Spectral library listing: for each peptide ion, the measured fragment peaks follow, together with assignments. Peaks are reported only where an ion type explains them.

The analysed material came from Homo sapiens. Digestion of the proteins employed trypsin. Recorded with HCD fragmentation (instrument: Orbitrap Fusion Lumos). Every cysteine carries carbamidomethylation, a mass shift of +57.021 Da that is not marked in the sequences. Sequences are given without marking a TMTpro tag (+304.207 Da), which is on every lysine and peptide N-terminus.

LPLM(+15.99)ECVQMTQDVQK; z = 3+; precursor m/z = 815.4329
'228.134': 0.05 int VQ
'230.113': 0.06 int TQ
'232.111': 0.09 int CV-CO
'244.092': 0.06 int QD
'259.074': 0.03 int M(+15.99)E-H2O
'260.106': 0.05 int CV
'272.070': 0.03 int EC-H2O
'277.085': 0.10 int M(+15.99)E
'290.080': 0.04 int EC
'305.214': 0.12 cleaved tag
'343.143': 0.10 int QMT-H2O
'343.161': 0.03 int QDV
'345.140': 0.12 int TQD
'358.179': 0.11 int PLM(+15.99)
'361.154': 0.06 int QMT
'388.164': 0.07 int CVQ
'388.239': 0.43 y4-H2O++
'390.303': 0.10 a1
'418.298': 1.00 b1
'437.115': 0.03 int M(+15.99)EC
'444.209': 0.04 int TQDV
'451.320': 0.62 y1
'452.761': 0.19 y5-NH3++
'461.273': 0.14 y5++
'476.181': 0.05 int MTQD
'487.221': 0.09 int PLM(+15.99)E
'515.352': 0.04 b2
'561.367': 0.07 y2-H2O
'562.352': 0.21 y2-NH3
'579.379': 0.68 y2
'600.440': 0.05 a3
'628.435': 0.63 b3
'647.251': 0.05 int PLM(+15.99)EC
'678.447': 0.36 y3
'711.473': 0.06 b4-CH4SO
'746.320': 0.03 int PLM(+15.99)ECV
'775.470': 0.32 b4
'793.473': 0.43 y4
'840.514': 0.05 b5-CH4SO
'903.519': 0.04 y5-H2O
'904.512': 0.33 b5
'921.533': 0.17 y5
'1000.546': 0.06 b6-CH4SO
'1004.568': 0.04 y6-H2O
'1005.558': 0.04 y6-NH3
'1022.580': 0.23 y6
'1036.549': 0.04 a6
'1064.544': 0.17 b6
'1099.614': 0.05 b7-CH4SO
'1135.614': 0.08 y7-H2O
'1153.620': 0.13 y7
'1163.612': 0.20 b7
'1227.670': 0.05 b8-CH4SO
'1264.662': 0.05 y8-NH3
'1281.680': 0.05 y8
'1291.671': 0.12 b8
Reliability: firm, 99%

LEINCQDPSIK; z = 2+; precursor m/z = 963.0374
'305.214': 0.14 cleaved tag
'390.303': 0.13 a1
'418.298': 0.24 b1
'451.320': 0.39 y1
'519.347': 0.04 a2
'547.341': 0.30 b2
'564.404': 0.12 y2
'651.438': 0.04 y3
'660.425': 0.19 b3
'730.477': 0.04 y4-H2O
'748.489': 1.00 y4
'774.468': 0.13 b4
'863.519': 0.05 y5
'906.506': 0.04 a5
'934.500': 0.11 b5
'954.530': 0.07 p-NH3++
'991.569': 0.04 y6
'1062.557': 0.06 b6
'1063.560': 0.07 b6 isotope
'1151.606': 0.03 y7
'1160.566': 0.05 b7-NH3
'1177.584': 0.45 b7
'1265.646': 0.06 y8
'1344.652': 0.04 b9-NH3
Reliability: firm, 99%

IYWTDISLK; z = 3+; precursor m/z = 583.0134
'136.075': 0.06 imm(Y)
'159.091': 0.43 imm(W)
'173.128': 0.16 int IS-CO
'183.112': 0.03 int IS-H2O
'201.123': 0.17 int IS
'217.081': 0.07 int TD
'305.214': 0.13 cleaved tag
'385.150': 0.05 int WTD-H2O
'390.303': 0.09 a1
'403.160': 0.04 int WTD
'418.298': 0.58 b1
'451.320': 1.00 y1
'553.369': 0.03 a2
'564.404': 0.38 y2
'581.361': 0.78 b2
'633.426': 0.05 y3-H2O
'651.436': 0.72 y3
'739.441': 0.12 a3
'764.521': 0.06 y4
'767.440': 0.23 b3
'850.483': 0.05 b4-H2O
'868.490': 0.09 b4
'879.544': 0.06 y5
'965.502': 0.04 b5-H2O
'983.515': 0.82 b5
'1165.620': 0.12 b7-H2O
Reliability: firm, 99%

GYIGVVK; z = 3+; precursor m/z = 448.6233
'136.075': 0.04 imm(Y)
'275.697': 0.03 y2++
'305.214': 0.06 cleaved tag
'362.235': 0.24 b1
'434.293': 0.01 y1-NH3
'451.320': 0.97 y1
'497.304': 0.25 a2
'525.299': 0.87 b2
'550.388': 0.54 y2
'610.388': 0.08 a3
'638.383': 0.21 b3
'649.457': 0.03 y3
'667.410': 0.02 a4
'695.404': 1.00 b4
'706.478': 0.07 y4
'766.478': 0.09 a5
'794.473': 0.11 b5
Reliability: firm, 99%

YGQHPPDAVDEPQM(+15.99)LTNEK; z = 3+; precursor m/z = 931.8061
'110.071': 0.07 imm(H)
'198.123': 0.03 int PQ-CO
'226.118': 0.12 int PQ
'284.124': 0.03 int PDA
'305.214': 0.06 cleaved tag
'310.139': 0.09 int PPD
'373.153': 0.11 int PQM(+15.99)
'381.176': 0.08 int PPDA
'395.712': 0.10 b4++
'440.282': 0.03 a1
'444.238': 0.06 b5++
'451.320': 0.27 y1
'468.278': 0.09 b1
'480.245': 0.10 int PPDAV
'486.237': 0.02 int PQM(+15.99)L
'498.219': 0.03 int PDAVD
'525.299': 0.06 b2
'550.278': 0.20 b7++
'562.352': 0.05 y2-H2O
'580.363': 0.18 y2
'585.796': 0.15 b8++
'595.272': 0.26 int PPDAVD
'608.846': 0.10 y8-CH4SO++
'625.363': 0.08 a3
'632.336': 0.03 y8-NH3++
'635.330': 0.12 b9++
'640.845': 0.10 y8++
'653.358': 0.44 b3
'677.379': 0.04 y3-NH3
'692.844': 0.35 b10++
'694.406': 0.33 y3
'757.365': 0.33 b11++
'762.422': 0.39 a4
'777.441': 0.02 y4-H2O
'778.430': 0.03 y4-NH3
'790.417': 1.00 b4
'795.453': 0.47 y4
'805.893': 0.05 b12++
'806.394': 0.08 b12++ isotope
'860.916': 0.03 b13-H2O++
'869.921': 0.18 b13++
'887.470': 0.03 b5
'908.537': 0.24 y5
'926.134': 0.04 p-NH3+++
'943.438': 0.06 b14++
'970.500': 0.13 y15-CH4SO++
'991.574': 0.15 y6-CH4SO
'993.993': 0.03 y15-NH3++
'1002.500': 0.07 y15++
'1003.000': 0.13 y15++ isotope
'1055.570': 0.09 y6
'1099.549': 0.10 b7
'1119.630': 0.03 y7-CH4SO
'1170.586': 0.05 b8
'1183.632': 0.03 y7
'1216.685': 0.21 y8-CH4SO
'1269.655': 0.06 b9
'1280.685': 0.10 y8
'1345.729': 0.04 y9-CH4SO
'1384.682': 0.14 b10
'1460.755': 0.03 y10-CH4SO
'1461.757': 0.03 y10-CH4SO isotope
'1485.728': 0.04 a11
'1513.724': 0.15 b11
Reliability: firm, 99%

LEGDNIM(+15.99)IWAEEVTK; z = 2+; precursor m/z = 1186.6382
'159.091': 0.04 imm(W)
'305.214': 0.19 cleaved tag
'390.303': 0.14 a1
'418.298': 0.36 b1
'451.320': 0.59 y1
'519.346': 0.04 a2
'547.341': 0.36 b2
'552.367': 0.60 y2
'604.362': 0.07 b3
'651.436': 0.31 y3
'719.389': 0.50 b4
'780.478': 0.29 y4
'805.436': 0.06 a5
'833.432': 0.48 b5
'891.509': 0.08 y5-H2O
'909.520': 0.31 y5
'918.520': 0.32 a6
'946.515': 0.52 b6
'980.557': 0.49 y6
'1029.552': 0.33 b7-CH4SO
'1093.551': 0.40 b7
'1142.636': 0.44 b8-CH4SO
'1154.636': 1.00 p-CH4SO++
'1166.636': 0.65 y7
'1177.631': 0.08 p-H2O++
'1206.634': 0.37 b8
'1279.722': 0.17 y8
'1328.717': 0.12 b9-CH4SO
'1362.757': 0.25 y9-CH4SO
'1392.714': 0.09 b9
'1399.753': 0.12 b10-CH4SO
'1426.753': 0.04 y9
'1463.750': 0.06 b10
'1528.797': 0.06 b11-CH4SO
'1589.884': 0.11 y11-CH4SO
'1653.895': 0.05 y11
'1721.831': 0.08 b12
'1756.904': 0.04 b13-CH4SO
Reliability: firm, 99%